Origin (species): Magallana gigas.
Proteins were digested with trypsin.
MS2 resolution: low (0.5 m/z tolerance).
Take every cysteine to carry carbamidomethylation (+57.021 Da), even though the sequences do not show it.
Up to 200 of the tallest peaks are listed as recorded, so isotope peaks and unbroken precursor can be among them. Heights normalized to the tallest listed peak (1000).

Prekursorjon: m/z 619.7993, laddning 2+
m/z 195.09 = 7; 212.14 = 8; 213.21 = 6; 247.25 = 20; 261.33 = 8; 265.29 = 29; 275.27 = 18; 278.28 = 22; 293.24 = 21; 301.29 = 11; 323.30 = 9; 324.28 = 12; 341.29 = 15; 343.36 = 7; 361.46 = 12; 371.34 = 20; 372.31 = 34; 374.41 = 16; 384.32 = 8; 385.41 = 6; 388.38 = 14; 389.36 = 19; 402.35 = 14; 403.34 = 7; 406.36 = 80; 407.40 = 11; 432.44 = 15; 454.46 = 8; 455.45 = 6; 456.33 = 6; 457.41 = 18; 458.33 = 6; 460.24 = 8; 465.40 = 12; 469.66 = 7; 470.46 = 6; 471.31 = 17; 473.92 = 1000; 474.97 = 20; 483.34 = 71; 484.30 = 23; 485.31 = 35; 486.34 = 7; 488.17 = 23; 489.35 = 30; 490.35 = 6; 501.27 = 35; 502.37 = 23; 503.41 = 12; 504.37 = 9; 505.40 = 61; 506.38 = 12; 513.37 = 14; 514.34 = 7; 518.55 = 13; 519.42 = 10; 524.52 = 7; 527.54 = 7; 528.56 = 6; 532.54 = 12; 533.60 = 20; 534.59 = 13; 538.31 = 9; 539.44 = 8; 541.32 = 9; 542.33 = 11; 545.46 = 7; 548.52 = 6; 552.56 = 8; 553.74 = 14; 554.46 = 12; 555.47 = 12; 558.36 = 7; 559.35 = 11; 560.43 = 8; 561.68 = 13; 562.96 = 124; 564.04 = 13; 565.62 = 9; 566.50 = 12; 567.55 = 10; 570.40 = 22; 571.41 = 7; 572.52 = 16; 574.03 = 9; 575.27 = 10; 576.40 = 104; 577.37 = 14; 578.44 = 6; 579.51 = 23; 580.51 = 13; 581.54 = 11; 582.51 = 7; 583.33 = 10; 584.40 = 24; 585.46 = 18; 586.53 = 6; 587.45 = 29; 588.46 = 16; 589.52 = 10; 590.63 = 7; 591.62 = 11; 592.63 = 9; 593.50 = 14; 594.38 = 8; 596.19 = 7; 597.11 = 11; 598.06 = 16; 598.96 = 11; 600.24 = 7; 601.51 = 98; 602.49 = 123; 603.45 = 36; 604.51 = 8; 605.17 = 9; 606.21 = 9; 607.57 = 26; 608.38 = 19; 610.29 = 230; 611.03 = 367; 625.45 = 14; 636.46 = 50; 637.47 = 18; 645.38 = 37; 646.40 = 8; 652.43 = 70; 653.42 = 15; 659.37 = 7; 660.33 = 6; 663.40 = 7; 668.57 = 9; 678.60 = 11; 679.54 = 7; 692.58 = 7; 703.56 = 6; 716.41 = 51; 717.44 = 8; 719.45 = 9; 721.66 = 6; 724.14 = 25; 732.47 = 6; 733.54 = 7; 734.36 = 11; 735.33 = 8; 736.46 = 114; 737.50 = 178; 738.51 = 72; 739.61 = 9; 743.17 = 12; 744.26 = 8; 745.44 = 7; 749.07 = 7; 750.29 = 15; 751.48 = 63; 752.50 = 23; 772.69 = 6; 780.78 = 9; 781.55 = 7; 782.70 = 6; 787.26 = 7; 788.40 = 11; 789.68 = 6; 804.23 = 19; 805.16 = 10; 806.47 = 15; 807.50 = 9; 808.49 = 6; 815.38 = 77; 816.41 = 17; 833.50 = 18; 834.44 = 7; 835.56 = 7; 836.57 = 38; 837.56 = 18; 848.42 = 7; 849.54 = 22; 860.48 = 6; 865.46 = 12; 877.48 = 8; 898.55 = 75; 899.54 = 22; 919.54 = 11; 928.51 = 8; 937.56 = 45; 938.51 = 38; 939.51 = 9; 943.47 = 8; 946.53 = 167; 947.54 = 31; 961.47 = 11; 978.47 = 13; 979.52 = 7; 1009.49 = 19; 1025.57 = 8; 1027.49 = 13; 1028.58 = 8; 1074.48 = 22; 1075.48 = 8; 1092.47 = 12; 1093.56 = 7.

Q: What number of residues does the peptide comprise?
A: 10 amino acid residues.

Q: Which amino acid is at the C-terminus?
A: Lysine [K].

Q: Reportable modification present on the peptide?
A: Negative.

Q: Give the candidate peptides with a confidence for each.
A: EYPLCAVQMK
ID confidence: 0.99
Lower-ranked matches: none found

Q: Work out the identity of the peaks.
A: 265.29 = a2; 278.28 = y2; 293.24 = b2; 372.31 = b3-H2O; 406.36 = y3; 407.40 = y3 M+1; 473.92 = y8 2+; 485.31 = b4-H2O; 486.34 = b4-H2O M+1; 505.40 = y4; 506.38 = y4 M+1; 576.40 = y5; 577.37 = y5 M+1; 611.03 = p-H2O 2+; 645.38 = b5-H2O; 646.40 = b5-H2O M+1; 716.41 = b6-H2O; 717.44 = b6-H2O M+1; 736.46 = y6; 815.38 = b7-H2O; 816.41 = b7-H2O M+1; 849.54 = y7; 946.53 = y8; 947.54 = y8 M+1; 1074.48 = b9-H2O; 1075.48 = b9-H2O M+1

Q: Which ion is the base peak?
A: The ion y8 2+ gives the peak at m/z 473.92; it corresponds to the last 8 residues (PLCAVQMK), charge 2+.

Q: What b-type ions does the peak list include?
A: b2.